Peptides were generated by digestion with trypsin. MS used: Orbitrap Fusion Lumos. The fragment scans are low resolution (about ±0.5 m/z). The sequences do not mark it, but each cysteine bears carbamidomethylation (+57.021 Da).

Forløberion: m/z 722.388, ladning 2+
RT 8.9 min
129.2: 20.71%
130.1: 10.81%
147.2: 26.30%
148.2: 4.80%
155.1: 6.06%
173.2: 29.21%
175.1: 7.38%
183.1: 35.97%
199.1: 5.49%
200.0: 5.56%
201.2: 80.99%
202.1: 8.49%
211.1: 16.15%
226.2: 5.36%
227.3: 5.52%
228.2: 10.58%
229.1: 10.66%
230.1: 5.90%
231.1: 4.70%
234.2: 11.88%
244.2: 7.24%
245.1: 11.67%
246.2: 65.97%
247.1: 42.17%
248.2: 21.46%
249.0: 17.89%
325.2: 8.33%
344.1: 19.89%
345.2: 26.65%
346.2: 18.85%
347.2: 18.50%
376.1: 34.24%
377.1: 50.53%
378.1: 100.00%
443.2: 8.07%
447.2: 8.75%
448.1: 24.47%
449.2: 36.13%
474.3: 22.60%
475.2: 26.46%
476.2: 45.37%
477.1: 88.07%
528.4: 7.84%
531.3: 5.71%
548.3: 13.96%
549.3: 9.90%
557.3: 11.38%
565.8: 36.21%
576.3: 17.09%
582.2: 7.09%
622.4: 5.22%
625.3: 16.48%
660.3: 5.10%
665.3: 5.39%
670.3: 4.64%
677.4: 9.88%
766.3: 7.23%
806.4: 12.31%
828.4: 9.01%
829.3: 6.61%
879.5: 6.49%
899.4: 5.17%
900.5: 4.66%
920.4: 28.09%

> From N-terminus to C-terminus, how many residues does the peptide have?
13 residues long.

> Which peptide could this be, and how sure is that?
AEIPLNEQTTLSK
Assignment confidence: 99%

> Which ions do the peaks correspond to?
129.2 is y1-18, 147.2 is y1, 173.2 is a2, 183.1 is b2-18, 201.2 is b2, 234.2 is y2, 448.1 is y4, 531.3 is y5-18, 565.8 is y10^2+, 622.4 is y11^2+, 660.3 is y6-17, 677.4 is y6, 806.4 is y7, 920.4 is y8

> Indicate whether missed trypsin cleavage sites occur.
None present.

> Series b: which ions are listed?
b2.